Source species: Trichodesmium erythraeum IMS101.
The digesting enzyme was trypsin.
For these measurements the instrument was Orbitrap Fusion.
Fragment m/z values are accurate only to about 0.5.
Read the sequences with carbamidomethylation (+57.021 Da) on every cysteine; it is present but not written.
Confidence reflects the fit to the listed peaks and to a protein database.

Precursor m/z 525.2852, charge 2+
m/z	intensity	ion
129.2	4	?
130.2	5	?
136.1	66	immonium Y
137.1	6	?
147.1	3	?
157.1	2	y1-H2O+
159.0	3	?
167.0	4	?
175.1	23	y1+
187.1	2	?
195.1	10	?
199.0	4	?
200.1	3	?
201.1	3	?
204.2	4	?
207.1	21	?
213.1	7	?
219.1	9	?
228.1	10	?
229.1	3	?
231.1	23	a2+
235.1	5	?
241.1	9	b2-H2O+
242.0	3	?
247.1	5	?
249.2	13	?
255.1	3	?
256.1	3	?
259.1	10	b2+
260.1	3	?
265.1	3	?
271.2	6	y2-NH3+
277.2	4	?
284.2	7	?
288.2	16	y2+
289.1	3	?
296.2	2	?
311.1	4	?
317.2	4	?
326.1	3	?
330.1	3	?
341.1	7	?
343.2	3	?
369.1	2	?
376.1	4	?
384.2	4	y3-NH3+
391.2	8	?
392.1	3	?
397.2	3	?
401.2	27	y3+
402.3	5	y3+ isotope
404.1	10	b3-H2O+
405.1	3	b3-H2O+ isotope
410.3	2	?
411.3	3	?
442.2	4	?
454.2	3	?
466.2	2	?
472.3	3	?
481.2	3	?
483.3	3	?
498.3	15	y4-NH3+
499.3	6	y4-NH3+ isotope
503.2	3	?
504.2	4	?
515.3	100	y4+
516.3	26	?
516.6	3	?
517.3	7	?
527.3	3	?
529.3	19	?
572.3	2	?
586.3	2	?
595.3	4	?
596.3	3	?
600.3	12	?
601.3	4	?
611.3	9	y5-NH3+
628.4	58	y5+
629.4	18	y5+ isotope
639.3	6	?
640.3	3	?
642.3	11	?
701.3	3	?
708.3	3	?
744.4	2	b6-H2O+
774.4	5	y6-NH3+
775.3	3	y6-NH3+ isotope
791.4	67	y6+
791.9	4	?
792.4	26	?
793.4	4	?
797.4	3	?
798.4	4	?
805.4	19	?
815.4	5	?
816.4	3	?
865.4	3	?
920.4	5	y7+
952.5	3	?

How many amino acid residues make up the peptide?
It contains 8 residues.

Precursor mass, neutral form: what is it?
First m/z − 1.00728, then × 2: 1048.556 Da.

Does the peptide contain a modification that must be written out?
No.

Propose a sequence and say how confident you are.
EEYLNLIR (confident)

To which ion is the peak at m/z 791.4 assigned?
The ion observed at m/z 791.4 is y6+. It represents the last 6 residues (YLNLIR), charge 1+.

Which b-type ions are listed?
b2.

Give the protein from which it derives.
GTP cyclohydrolase 1 (folE, Q117H2), residues 230 to 237.

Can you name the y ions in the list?
y1, y2, y3, y4, y5, y6 and y7.